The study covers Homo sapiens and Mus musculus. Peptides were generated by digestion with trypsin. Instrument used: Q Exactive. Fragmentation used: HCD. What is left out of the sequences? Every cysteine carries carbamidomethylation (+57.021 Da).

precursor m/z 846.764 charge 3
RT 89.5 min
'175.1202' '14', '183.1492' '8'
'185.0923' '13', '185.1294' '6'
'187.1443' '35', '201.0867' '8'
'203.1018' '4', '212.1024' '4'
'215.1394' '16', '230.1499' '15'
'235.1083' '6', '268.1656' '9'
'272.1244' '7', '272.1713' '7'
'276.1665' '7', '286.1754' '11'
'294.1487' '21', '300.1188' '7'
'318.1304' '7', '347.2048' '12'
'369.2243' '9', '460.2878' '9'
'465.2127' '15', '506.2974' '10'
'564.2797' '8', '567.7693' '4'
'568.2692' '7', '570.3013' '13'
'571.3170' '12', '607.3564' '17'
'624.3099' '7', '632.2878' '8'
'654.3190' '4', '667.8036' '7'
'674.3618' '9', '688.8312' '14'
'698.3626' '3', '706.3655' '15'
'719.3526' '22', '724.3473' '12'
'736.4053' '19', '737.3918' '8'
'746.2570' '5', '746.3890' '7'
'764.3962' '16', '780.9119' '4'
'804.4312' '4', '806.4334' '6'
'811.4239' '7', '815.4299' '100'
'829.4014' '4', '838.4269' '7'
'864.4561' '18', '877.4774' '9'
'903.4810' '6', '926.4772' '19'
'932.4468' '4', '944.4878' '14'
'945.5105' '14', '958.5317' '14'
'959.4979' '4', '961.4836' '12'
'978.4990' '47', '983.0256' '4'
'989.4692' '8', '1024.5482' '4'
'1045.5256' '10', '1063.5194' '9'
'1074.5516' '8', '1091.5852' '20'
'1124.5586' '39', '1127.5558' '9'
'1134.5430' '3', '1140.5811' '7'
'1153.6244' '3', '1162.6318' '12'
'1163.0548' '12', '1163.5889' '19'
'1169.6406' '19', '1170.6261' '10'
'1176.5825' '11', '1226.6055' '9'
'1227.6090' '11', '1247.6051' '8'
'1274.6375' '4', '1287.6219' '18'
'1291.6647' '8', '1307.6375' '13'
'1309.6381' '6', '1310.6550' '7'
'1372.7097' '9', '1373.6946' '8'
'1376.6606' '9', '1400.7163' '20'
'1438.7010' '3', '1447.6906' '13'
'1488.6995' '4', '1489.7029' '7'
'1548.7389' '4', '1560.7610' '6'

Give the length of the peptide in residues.
Its length is 22 residues.

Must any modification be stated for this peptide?
No modification to report.

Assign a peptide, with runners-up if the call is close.
LPSERLDFSMAEALNQEFLATR (prob. 0.99)

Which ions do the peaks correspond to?
- 175.1202: y1
- 276.1665: y2
- 347.2048: y3
- 460.2878: y4
- 607.3564: y5
- 736.4053: y6
- 864.4561: y7
- 978.4990: y8
- 1091.5852: y9
- 1162.6318: y10
- 1291.6647: y11
- 811.4239: b7
- 1045.5256: b9
- 1176.5825: b10
- 1247.6051: b11
- 624.3099: b11(2+)
- 1376.6606: b12
- 688.8312: b12(2+)
- 1447.6906: b13
- 724.3473: b13(2+)
- 1560.7610: b14
- 961.4836: y8-NH3
- 1074.5516: y9-NH3
- 1274.6375: y11-NH3
- 829.4014: b15-NH3(2+)
- 183.1492: a2
- 268.1656: int(LAT-H2O)
- 272.1244: int(AEA)
- 286.1754: int(LAT)